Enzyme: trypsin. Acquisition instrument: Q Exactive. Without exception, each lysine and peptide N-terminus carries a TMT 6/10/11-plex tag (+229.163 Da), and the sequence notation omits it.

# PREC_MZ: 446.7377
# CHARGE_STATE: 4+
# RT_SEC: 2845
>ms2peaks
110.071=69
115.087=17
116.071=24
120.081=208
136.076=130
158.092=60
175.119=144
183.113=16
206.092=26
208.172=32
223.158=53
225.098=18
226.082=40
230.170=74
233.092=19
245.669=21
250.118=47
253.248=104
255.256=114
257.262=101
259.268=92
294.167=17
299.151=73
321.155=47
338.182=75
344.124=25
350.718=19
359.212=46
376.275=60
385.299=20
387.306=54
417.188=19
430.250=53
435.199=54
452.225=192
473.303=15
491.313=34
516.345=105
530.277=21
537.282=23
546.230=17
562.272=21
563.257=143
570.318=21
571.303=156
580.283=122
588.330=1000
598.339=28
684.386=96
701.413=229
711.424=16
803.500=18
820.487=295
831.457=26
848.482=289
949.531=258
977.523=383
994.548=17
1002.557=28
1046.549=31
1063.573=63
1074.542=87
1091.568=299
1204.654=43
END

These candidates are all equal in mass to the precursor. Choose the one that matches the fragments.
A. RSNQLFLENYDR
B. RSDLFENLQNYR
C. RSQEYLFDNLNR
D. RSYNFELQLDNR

B
Count of matched b and y ions: 2 for A, 11 for B, 2 for C and 2 for D.

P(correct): 0.99
Ion assignments:
b3	588.330
b6	977.523
b7	1091.568
a5	820.487
b5	848.482
a6	949.531
b4	701.413
imm F	120.081
y3	452.225
b3-NH3	571.303
y1	175.119
y4-NH3	563.257
imm Y	136.076
y4	580.283
b4-NH3	684.386
b7-NH3	1074.542
y2	338.182
intact tag	230.170
a7	1063.573
y1-NH3	158.092
y3-NH3	435.199
y2-NH3	321.155
b8	1204.654
b5-NH3	831.457
b7-H2O(2+)	537.282
b3-H2O	570.318
y4-H2O	562.272
b2	473.303